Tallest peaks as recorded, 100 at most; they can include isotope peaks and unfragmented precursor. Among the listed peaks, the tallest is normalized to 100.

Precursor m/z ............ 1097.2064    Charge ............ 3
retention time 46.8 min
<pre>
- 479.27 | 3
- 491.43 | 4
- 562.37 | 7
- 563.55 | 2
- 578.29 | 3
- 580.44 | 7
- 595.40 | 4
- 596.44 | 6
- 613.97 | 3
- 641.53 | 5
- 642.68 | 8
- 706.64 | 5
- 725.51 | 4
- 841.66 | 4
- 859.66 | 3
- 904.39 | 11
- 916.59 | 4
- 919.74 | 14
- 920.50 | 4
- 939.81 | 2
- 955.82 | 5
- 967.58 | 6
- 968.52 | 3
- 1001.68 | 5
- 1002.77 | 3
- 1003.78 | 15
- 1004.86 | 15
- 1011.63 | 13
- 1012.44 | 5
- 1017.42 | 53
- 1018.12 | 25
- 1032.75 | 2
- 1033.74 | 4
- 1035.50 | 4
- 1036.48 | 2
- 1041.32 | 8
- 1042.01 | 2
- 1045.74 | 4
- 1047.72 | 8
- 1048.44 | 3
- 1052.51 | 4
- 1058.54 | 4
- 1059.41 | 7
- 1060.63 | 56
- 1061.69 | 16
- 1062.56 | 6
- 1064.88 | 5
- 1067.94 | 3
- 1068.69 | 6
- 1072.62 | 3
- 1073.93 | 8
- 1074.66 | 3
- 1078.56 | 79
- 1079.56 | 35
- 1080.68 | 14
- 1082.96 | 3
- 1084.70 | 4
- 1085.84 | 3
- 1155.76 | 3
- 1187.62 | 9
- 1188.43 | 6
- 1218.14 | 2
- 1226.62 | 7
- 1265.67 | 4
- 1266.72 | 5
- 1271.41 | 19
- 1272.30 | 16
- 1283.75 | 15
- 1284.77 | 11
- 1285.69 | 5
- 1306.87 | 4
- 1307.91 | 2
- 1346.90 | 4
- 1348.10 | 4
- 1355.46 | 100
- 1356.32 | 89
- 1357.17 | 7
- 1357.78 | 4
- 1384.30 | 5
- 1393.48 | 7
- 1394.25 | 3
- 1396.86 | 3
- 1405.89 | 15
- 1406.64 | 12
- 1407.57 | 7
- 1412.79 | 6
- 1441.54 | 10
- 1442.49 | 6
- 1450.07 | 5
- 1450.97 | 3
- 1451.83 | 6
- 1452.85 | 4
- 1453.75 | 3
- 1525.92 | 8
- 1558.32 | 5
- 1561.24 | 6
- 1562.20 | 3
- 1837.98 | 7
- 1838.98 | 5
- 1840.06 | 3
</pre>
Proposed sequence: APAPAATPAPAPAAQ(+0.98)PAPAEEGAGPGAC(+57.02)SLHLSER, probability 90%
PTMs: deamidation on Q15 and carbamidomethylation on C28
Elemental formula: C141H221N41O48S
Backbone bonds with an ion: 14 of 34
Protein: Alpha/beta hydrolase domain-containing protein 17C (Abhd17c, Q8VCV1)
Residues: 51-85
Organism: Mus musculus
Observed mass: 3288.597 Da
Stretches of unproven order: A1-P2, P4-A6, P8-A9, P10-A11, P12-A13, P16-A17, P18-A23, P25-G26, A27-E34
Peak identities: 1355.46 -> y28++; 1017.42 -> y32+++; 1271.41 -> y26++; 1003.78 -> y20++; 1283.75 -> y12; 1405.89 -> y29++; 919.74 -> y18++; 1011.63 -> y32-H2O+++; 904.39 -> y28+++; 1441.54 -> y30++ or b32-H2O++; 1187.62 -> y24++; 1041.32 -> y33+++; 1525.92 -> y32++; 1226.62 -> y11; 1837.98 -> y18; 562.37 -> b7-H2O; 580.44 -> b7; 1561.24 -> y33++; 1558.32 -> b34++; 1838.98 -> y18 isotope; 1084.70 -> b13; 1265.67 -> y12-H2O; 916.59 -> b11; 1155.76 -> b14; 479.27 -> b6; 1085.84 -> b13 isotope; 1072.62 -> y9; 563.55 -> b7-H2O isotope

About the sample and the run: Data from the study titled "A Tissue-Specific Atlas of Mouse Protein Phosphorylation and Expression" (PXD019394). In terms of species, the sample is from Mus musculus. The sample: run type: fraction series; material: brain; extract: whole proteome, in-gel tryptic digest; fraction: 9. The proteins were cleaved with trypsin. Mass spectrometer LTQ Orbitrap, fragmentation CID. Fragment m/z values are accurate only to about 0.5.